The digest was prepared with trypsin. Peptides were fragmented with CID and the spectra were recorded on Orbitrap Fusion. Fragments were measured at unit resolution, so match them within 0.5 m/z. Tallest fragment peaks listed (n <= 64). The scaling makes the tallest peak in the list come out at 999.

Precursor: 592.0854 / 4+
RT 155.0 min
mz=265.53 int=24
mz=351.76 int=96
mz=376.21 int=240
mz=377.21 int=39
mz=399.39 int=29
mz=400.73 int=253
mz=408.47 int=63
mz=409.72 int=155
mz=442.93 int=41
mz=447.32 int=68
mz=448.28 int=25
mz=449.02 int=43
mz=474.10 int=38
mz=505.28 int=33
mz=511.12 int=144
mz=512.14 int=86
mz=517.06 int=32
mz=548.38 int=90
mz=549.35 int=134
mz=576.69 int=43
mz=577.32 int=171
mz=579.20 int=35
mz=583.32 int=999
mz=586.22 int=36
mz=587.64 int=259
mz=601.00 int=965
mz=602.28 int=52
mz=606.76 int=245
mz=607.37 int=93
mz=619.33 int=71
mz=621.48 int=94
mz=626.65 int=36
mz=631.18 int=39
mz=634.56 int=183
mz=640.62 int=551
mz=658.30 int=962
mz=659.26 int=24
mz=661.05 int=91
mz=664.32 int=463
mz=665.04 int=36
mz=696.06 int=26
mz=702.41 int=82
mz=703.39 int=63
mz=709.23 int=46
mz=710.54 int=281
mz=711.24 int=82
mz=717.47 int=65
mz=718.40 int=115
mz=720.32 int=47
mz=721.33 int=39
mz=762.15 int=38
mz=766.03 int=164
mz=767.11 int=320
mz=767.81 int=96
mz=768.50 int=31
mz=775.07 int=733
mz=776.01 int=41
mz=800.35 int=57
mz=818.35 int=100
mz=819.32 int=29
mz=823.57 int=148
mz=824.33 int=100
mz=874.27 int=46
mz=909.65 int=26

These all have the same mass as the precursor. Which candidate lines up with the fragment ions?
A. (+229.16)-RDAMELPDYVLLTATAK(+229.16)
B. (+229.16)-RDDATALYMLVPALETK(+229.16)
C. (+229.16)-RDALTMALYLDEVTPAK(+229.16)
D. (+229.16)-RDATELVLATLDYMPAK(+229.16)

A

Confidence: 0.99
Ion assignments:
ion	m/z
b11^2	767.11
b10^2	710.54
precursor-18^4	587.64
y1	376.21
y12^2	767.81
b9^2	661.05
y3	548.38
y11^2	711.24
y4	619.33
y2	447.32
y5	720.32
y1+i	377.21
b14^2	909.65
y2+i	448.28